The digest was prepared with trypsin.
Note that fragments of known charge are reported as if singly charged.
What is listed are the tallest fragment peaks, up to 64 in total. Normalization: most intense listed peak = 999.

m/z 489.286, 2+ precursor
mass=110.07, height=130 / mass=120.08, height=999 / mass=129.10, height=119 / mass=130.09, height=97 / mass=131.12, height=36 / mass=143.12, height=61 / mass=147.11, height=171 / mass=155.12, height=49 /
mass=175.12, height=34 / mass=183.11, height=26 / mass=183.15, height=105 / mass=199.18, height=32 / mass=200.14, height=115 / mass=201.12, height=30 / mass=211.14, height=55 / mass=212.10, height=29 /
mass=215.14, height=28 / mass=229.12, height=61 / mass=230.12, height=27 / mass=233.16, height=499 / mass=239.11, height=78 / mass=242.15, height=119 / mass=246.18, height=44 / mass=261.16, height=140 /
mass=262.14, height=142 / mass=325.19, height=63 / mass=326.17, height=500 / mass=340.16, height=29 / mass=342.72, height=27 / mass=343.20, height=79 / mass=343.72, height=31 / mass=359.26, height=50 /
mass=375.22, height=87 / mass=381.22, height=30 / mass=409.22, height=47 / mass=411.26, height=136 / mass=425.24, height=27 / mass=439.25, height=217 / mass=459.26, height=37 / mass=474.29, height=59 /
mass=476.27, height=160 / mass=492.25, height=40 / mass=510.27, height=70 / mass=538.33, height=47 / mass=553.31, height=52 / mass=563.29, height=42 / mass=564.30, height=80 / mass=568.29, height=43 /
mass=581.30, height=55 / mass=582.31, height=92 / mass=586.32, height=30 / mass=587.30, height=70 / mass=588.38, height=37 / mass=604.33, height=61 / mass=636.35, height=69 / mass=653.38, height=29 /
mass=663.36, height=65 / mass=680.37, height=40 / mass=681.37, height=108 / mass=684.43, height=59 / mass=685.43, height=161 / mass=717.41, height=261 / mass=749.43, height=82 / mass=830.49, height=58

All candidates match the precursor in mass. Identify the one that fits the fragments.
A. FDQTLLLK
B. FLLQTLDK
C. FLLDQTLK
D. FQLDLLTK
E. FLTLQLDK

FLLQTLDK, candidate B.

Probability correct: 99%
Labelled peaks:
m/z 147.11: y1
m/z 262.14: y2
m/z 375.22: y3
m/z 476.27: y4
m/z 604.33: y5
m/z 717.41: y6
m/z 830.49: y7
m/z 261.16: b2
m/z 129.10: y1-H2O
m/z 130.09: y1-NH3
m/z 587.30: y5-NH3
m/z 586.32: b5-NH3
m/z 233.16: a2
m/z 201.12: internal LD-CO
m/z 215.14: internal TL
m/z 229.12: internal LD
m/z 242.15: internal LQ
m/z 325.19: internal LQT-H2O
m/z 343.20: internal LQT
m/z 120.08: imm. F